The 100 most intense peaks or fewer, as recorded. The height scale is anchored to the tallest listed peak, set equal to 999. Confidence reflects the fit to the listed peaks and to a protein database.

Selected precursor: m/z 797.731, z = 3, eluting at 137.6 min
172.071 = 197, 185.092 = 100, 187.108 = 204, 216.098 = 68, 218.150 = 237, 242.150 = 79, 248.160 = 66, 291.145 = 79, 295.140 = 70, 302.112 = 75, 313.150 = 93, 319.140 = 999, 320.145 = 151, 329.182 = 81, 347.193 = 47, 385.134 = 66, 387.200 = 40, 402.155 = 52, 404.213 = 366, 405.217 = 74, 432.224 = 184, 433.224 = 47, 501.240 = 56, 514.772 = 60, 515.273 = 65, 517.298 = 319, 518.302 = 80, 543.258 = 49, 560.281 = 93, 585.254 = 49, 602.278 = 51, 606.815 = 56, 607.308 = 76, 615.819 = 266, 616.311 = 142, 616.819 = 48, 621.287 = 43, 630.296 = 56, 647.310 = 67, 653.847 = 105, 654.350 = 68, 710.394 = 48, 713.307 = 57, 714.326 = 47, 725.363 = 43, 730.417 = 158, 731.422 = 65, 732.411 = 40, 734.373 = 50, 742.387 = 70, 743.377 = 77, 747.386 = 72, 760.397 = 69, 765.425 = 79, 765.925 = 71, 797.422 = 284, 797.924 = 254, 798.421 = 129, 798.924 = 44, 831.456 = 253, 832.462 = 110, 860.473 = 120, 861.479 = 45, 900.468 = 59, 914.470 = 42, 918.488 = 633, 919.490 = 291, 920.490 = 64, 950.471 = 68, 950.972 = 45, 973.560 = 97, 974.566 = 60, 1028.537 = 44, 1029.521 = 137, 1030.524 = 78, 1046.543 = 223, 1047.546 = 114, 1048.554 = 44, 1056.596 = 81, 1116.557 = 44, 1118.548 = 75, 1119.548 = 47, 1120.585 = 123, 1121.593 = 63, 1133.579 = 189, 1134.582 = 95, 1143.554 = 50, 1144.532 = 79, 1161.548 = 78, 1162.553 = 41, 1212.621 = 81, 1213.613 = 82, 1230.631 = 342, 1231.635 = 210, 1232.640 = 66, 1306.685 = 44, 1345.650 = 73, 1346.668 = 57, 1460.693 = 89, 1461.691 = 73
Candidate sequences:
  NGFIQSLK[Carbamyl]DDPSQSTNVLGEAK 0.90
Theoretical neutral mass: 2390.1714 Da
Species: Staphylococcus aureus
Stretches of unproven order: N1-G2, S12-Q13, T15-V17, A21-K22
Peak assignments:
ion	m/z
b2	172.07
int. PS	185.09
int. QS	216.10
y2	218.15
int. IQ	242.15
a3	291.15
int. PSQ-H2O	295.14
b3-NH3	302.11
int. PSQ	313.15
b3	319.14
b3 iso1	320.15
y3-H2O	329.18
y3	347.19
y4	404.21
y4 iso1	405.22
b4	432.22
b4 iso1	433.22
y10-H2O²⁺	514.77
y10-H2O²⁺ iso1	515.27
y5	517.30
y5 iso1	518.30
b5-NH3	543.26
b5	560.28
y12-H2O²⁺	606.82
y12-NH3²⁺	607.31
y12²⁺	615.82
b11-NH3²⁺	621.29
b6	647.31
b7-H2O	742.39
b7-NH3	743.38
b7	760.40
y8	831.46
y8 iso1	832.46
b8-NH3	914.47
y9	918.49
y9 iso1	919.49
y9 iso2	920.49
y10-H2O	1028.54
y10-NH3	1029.52
y10-NH3 iso1	1030.52
y11-NH3	1116.56
y11	1133.58
y11 iso1	1134.58
b10-NH3	1144.53
b10	1161.55
b10 iso1	1162.55
y12-H2O	1212.62
y12-NH3	1213.61
y12	1230.63
y12 iso1	1231.64
y12 iso2	1232.64
y14	1460.69
y14 iso1	1461.69

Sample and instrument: The sample was obtained from Arabidopsis thaliana. Conditions of this sample: material: seedling nuclei; time: 10 days old; genotype: DEK3 T313A-GFP (phospho-null); treatment: GFP immunoprecipitation; extract: anti-GFP pull-down of cross-linked nuclear extract. The digesting enzyme was trypsin. Recorded with HCD fragmentation (instrument: Q Exactive).